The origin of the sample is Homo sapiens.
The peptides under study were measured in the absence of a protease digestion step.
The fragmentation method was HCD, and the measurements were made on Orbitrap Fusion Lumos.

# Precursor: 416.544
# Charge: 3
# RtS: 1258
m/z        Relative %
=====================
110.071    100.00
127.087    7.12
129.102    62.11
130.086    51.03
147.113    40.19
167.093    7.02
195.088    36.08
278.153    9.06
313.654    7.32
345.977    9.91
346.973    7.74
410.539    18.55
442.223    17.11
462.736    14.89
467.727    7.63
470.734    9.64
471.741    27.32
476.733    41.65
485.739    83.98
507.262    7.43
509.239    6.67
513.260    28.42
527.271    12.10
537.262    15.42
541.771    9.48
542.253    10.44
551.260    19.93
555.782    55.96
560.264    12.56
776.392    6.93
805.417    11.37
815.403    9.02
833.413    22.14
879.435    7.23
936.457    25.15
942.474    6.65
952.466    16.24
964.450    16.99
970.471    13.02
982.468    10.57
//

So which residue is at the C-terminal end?
Lysine, i.e. K.

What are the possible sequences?
* HGTSSRIGSSMK, probability 0.99

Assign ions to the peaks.
imm(H) at 110.071 | b10++ at 485.739 | y1-H2O at 129.102 | y11++ at 555.782 | y1-NH3 at 130.086 | b10-H2O++ at 476.733 | y1 at 147.113 | b2 at 195.088 | b11++ at 551.260 | parent-H2O+++ at 410.539 | b9++ at 442.223 | b10-H2O at 952.466 | b10 at 970.471 | y10++ at 527.271 | b11-H2O++ at 542.253 | y2 at 278.153 | b6++ at 313.654 | a2 at 167.093 | y5 at 509.239 | a10 at 942.474

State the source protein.
Carbamoyl-phosphate synthase [ammonia], mitochondrial (CPS1, P31327), residues 782 to 793.